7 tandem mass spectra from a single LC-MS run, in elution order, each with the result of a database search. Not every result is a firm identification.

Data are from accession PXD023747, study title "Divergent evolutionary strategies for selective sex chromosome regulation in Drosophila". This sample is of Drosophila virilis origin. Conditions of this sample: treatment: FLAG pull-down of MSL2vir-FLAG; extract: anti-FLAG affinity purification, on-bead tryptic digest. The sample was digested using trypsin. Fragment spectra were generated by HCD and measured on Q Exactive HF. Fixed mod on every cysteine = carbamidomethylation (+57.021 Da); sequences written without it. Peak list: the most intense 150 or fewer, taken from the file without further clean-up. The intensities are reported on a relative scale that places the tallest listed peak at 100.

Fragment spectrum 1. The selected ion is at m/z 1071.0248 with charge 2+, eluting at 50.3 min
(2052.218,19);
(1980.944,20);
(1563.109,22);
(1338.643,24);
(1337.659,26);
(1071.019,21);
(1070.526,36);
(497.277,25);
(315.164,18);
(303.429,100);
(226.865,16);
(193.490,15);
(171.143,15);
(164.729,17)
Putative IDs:
1) NSISSGSAVYAGYEKEPQPR selected as M+1 (prob. 60%)
Identified fragments:
- 1070.53: precursor^2+
- 1337.66: y(11)
- 497.28: y(4)
- 1071.02: precursor^2+ M+1
- 315.16: b(3)

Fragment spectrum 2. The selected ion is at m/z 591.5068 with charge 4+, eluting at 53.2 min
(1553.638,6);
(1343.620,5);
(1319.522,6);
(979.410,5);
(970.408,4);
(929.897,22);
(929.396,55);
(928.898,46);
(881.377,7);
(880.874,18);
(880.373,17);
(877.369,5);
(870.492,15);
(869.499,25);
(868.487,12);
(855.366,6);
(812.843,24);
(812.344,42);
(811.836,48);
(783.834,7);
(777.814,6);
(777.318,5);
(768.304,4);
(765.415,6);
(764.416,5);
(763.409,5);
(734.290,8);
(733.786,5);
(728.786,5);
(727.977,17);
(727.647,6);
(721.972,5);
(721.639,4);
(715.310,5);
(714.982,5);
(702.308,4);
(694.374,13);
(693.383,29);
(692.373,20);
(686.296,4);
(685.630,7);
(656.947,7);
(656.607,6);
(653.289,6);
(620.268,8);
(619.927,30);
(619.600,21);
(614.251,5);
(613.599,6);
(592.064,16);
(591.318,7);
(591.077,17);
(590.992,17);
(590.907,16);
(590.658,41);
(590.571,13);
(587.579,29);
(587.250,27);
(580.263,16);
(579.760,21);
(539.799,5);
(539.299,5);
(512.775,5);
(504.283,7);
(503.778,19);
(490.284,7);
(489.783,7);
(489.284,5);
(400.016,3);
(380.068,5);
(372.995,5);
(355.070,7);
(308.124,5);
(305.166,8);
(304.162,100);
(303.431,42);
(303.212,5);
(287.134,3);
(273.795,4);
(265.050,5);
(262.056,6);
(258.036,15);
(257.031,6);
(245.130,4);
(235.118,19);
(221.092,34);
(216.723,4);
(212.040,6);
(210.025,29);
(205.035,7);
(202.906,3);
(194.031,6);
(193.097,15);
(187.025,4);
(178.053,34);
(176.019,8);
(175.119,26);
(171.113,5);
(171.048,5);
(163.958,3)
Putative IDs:
1) YGSPTPHGYEDFSRDSFDER selected as M+1 (prob. 99%)
Identified fragments:
- 304.16: y(2)
- 929.40: y(15)^2+ M+1
- 811.84: y(13)^2+
- 928.90: y(15)^2+
- 812.34: y(13)^2+ M+1
- 221.09: b(2)
- 587.58: y(14)^3+ M+1
- 587.25: y(14)^3+
- 175.12: y(1)
- 812.84: y(13)^2+ M+2
- 929.90: y(15)^2+ M+2
- 619.60: y(15)^3+
- 579.76: y(9)^2+
- 235.12: internal PH
- 880.87: y(14)^2+ M+1
- 880.37: y(14)^2+
- 580.26: y(9)^2+ M+1
- 193.10: a(2)
- 305.17: y(2) M+1
- 685.63: y(17)^3+
- 881.38: y(14)^2+ M+2
- 855.37: b(15)^2+
- 653.29: y(5)
- 979.41: y(16)^2+
- 308.12: b(3)
- 768.30: y(6)
- 970.41: y(16)-H2O^2+
- 287.13: y(2)-NH3

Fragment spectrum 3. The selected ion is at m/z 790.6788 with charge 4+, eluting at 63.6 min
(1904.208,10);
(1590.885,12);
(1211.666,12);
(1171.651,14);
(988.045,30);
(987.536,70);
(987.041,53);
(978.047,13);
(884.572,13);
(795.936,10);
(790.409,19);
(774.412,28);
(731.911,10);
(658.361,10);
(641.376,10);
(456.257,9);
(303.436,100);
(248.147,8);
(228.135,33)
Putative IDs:
1) NIIFTNAINGQPATIQYQTADGTILKQPK selected as M+1 (prob. 80%)
2) NIIFTNAIN(+0.98)GQPATIQYQTADGTILKQPK (prob. 10%)
Identified fragments (first sequence):
- 987.54: y(18)^2+ M+1
- 987.04: y(18)^2+
- 228.14: b(2)
- 988.05: y(18)^2+ M+2
- 774.41: b(7)
- 1171.65: y(11)
- 884.57: y(8)
- 978.05: y(18)-H2O^2+
- 795.94: y(14)^2+
- 658.36: y(18)^3+
- 731.91: y(13)^2+

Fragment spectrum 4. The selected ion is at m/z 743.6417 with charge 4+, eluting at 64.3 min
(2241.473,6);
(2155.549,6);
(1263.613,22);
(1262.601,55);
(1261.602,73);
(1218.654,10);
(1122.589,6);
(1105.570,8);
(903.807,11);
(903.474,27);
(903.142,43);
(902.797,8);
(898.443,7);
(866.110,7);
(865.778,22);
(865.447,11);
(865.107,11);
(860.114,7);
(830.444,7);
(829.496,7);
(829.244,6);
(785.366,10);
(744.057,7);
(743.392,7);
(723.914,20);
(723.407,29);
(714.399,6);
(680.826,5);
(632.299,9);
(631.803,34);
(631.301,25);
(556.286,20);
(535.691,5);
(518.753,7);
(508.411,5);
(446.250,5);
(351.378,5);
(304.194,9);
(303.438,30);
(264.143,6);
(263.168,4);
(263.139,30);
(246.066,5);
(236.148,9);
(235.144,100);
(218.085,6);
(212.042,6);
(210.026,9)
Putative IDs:
1) YVIGTSTRVDLGAFKVPEHLNDAYFR selected as M+3 (prob. 90%)
Identified fragments:
- 235.14: a(2)
- 1261.60: y(10)
- 1262.60: y(10) M+1
- 631.80: y(10)^2+ M+1
- 263.14: b(2)
- 631.30: y(10)^2+
- 865.78: y(23)^3+ M+2
- 1263.61: y(10) M+2
- 556.29: y(4)
- 865.45: y(23)^3+ M+1
- 865.11: y(23)^3+
- 785.37: y(6)
- 236.15: a(2) M+1
- 632.30: y(10)^2+ M+2
- 902.80: y(24)^3+
- 866.11: y(23)^3+ M+3
- 898.44: y(7)
- 264.14: b(2) M+1
- 680.83: y(11)^2+

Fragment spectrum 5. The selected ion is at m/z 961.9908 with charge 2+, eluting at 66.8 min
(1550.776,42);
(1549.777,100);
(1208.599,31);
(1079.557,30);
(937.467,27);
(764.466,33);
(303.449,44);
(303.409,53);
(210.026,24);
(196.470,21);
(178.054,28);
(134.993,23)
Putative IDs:
1) TGLTPLMEAASGGYIEVGR selected as M+1 (prob. 60%)
Identified fragments:
- 1549.78: y(15)
- 1550.78: y(15) M+1
- 1208.60: y(12)
- 1079.56: y(11)
- 937.47: y(9)

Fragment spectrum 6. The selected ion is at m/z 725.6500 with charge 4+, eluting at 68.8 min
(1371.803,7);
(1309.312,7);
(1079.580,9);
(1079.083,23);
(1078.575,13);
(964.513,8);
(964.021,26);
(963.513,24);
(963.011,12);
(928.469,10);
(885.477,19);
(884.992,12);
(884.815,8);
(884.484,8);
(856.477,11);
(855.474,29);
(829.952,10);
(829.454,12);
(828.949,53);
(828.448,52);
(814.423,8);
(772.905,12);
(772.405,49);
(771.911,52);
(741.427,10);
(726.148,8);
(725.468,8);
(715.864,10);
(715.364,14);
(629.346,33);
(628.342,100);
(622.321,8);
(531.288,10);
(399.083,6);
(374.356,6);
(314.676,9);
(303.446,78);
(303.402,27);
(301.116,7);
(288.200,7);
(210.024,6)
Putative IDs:
1) WRVDTNSRLDSVLLLSSVNLPGGELR selected as M+3 (prob. 90%)
Identified fragments:
- 628.34: y(6)
- 828.95: b(14)^2+ M+1
- 828.45: b(14)^2+
- 771.91: b(13)^2+
- 629.35: y(6) M+1
- 855.47: y(8)
- 964.02: b(17)-NH3^2+ M+1
- 963.51: b(17)-NH3^2+
- 1079.08: b(19)^2+ M+1
- 715.36: b(12)^2+
- 1078.58: b(19)^2+
- 963.01: b(17)-H2O^2+
- 829.45: b(14)^2+ M+2
- 884.99: b(15)^2+
- 856.48: y(8) M+1
- 741.43: y(7)
- 531.29: y(5)
- 829.95: b(14)^2+ M+3
- 715.86: b(12)^2+ M+1
- 1079.58: b(19)^2+ M+2
- 314.68: y(6)^2+
- 622.32: b(10)^2+
- 288.20: y(2)

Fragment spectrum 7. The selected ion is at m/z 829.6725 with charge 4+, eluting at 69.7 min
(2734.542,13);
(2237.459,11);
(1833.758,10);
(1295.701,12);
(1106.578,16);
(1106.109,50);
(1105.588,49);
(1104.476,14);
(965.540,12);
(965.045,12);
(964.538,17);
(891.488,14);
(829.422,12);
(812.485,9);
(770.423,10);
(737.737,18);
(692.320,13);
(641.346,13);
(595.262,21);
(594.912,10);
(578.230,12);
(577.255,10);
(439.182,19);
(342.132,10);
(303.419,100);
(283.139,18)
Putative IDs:
1) QAHGSNPPEDAPGQFSAQSLIDAIIKHEISR selected as M+2 (prob. 60%)
Identified fragments:
- 1105.59: y(20)^2+
- 595.26: b(6)
- 439.18: internal PPED
- 283.14: internal PGQ
- 964.54: y(17)^2+
- 1104.48: b(11)
- 641.35: y(5)
- 692.32: b(7)
- 965.05: y(17)^2+ M+1
- 578.23: b(6)-NH3
- 965.54: y(17)^2+ M+2
- 577.26: b(6)-H2O
- 342.13: internal PED